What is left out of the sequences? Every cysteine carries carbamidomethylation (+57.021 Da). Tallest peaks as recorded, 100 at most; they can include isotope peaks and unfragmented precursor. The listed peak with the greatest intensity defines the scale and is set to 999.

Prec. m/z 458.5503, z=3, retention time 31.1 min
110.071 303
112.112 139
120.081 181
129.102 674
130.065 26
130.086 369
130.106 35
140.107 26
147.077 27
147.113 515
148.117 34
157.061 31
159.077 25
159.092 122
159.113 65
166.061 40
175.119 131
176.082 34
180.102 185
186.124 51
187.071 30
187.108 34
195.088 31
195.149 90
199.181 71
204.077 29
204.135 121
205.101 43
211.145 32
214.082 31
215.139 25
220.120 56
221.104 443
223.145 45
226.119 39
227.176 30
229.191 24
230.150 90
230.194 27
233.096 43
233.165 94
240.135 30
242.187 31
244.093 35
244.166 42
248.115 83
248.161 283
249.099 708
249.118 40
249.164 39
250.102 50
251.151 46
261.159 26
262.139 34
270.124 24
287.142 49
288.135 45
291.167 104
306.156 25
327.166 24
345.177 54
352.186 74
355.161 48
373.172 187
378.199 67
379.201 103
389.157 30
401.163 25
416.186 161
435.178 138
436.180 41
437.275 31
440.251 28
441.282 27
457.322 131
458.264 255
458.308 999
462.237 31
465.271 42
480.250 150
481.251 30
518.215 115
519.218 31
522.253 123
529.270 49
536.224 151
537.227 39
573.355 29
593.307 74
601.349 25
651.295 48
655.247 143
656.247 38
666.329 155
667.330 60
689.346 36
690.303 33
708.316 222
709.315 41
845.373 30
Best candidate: [Acetyl]-LMELHGEGSSSGK
Chance of being right: 0.99
Calculated mass: 1372.6293 Da | Mass error: -0.2 ppm | Share of listed intensity explained: 32% | From protein: Small ribosomal subunit protein eS1 (RPS3A, P61247) | Location: 228-240 | Organism: Homo sapiens | Stretches of unproven order: L1-M2, G8-S9
Marked peaks: [(110.07, "imm H"), (129.10, "y1-H2O"), (130.09, "y1-NH3"), (130.11, "y1-H2O 13C"), (147.11, "y1"), (148.12, "y1 13C"), (186.12, "y2-H2O"), (187.11, "y2-NH3"), (204.14, "y2"), (244.09, "int. GEG"), (287.14, "b2"), (291.17, "y3"), (378.20, "y4"), (416.19, "b3"), (522.25, "y6"), (529.27, "b4"), (651.30, "y7"), (666.33, "b5"), (667.33, "b5 13C"), (690.30, "y8-H2O"), (708.32, "y8"), (709.32, "y8 13C"), (845.37, "y9")]

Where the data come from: The biological material was derived from Homo sapiens. The sample: clinical group: histologically normal; time: adult; material: liver; extract: basic reversed-phase peptide fractionation; method: basic reversed-phase fractionation, LTQ Orbitrap Elite; fraction: 06. Enzyme: trypsin. Acquired with HCD fragmentation.